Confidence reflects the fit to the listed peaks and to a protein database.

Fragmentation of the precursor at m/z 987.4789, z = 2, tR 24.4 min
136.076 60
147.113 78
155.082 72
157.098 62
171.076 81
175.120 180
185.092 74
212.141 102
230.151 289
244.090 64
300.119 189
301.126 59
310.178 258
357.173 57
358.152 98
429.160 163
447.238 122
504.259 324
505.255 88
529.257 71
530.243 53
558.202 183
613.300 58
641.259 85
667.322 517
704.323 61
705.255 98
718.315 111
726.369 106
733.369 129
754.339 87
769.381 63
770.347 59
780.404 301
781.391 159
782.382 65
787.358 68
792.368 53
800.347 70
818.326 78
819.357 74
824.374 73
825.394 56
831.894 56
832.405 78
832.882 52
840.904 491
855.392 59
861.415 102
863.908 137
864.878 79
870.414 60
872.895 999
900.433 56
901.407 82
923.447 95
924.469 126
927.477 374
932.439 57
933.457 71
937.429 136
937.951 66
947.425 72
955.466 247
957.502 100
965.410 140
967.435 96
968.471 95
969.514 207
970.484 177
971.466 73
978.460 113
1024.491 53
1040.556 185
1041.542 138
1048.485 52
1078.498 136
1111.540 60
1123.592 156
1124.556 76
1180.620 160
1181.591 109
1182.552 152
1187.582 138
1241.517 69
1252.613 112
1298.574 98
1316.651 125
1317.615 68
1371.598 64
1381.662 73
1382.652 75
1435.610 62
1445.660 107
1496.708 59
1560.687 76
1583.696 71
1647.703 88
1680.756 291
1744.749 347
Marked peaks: y14^2 at 872.895, y5 at 667.322, y14-CH4SO^2 at 840.904, y7 at 927.477, y4 at 504.259, y6 at 780.404, b2 at 230.151, y2 at 310.178, precursor-CH4SO^2 at 955.466, internal PSD at 300.119, y8 at 1040.556, internal PSDEE at 558.202, internal PSDE at 429.160, y9-CH4SO at 1123.592, y9 at 1187.582, y14-H2O^2 at 863.908, y10 at 1316.651, y3 at 447.238, precursor-H2O^2 at 978.460, y11 at 1445.660, b2-H2O at 212.141, internal YGH at 358.152, y13 at 1647.703, y1 at 147.113, y12 at 1560.687, y13^2 at 824.374, b5 at 529.257, b7 at 787.358, immonium Y at 136.076, y12-CH4SO at 1496.708, y13-CH4SO^2 at 792.368, b14^2 at 832.882
Putative peptide: TKPSDEEM[Oxidation]LFIYGHYK
How sure: very high, 99%
Next best: nothing close
Modified residues: oxidation on M8; Bonds covered: 14 of 15; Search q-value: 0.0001; Precursor neutral mass: 1972.943 Da

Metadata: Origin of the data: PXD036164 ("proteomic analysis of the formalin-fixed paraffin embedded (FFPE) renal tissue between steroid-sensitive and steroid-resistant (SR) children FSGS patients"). The material is from Homo sapiens. Conditions of this sample: material: kidney biopsy, formalin-fixed paraffin-embedded; clinical group: focal segmental glomerulosclerosis (children). Digestion enzyme: trypsin. Instrument used: Q Exactive HF. Fragmentation used: HCD.